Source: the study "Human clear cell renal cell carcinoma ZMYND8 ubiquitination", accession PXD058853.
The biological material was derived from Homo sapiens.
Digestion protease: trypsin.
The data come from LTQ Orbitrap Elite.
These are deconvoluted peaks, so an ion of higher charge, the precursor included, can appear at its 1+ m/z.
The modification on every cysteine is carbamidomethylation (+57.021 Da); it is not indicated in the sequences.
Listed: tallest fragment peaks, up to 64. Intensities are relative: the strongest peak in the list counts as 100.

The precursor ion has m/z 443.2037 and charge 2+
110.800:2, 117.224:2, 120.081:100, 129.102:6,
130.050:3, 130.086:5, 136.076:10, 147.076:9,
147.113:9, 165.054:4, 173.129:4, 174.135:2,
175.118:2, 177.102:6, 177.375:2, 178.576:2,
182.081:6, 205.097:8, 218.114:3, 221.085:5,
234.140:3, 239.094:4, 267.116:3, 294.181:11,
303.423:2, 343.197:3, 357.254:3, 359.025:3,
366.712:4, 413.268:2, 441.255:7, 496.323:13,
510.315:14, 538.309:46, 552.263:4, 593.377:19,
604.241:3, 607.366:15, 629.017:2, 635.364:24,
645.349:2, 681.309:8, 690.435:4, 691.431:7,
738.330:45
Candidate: FGEEEFK, 98%
Mods: none; Calculated mass: 884.3916 Da; Precursor mass error: +1.4 ppm; Intensity explained: 46%; Bonds covered: 5 of 6; Cleavage: one end was not made by the enzyme; Order not shown by the fragments: none
Peak assignments: immonium F 120.081, y(6) 738.330, y(2) 294.181, y(1) 147.113, b(2) 205.097, y(5) 681.309, y(1)-H2O 129.102, a(2) 177.102, y(1)-NH3 130.086, y(4) 552.263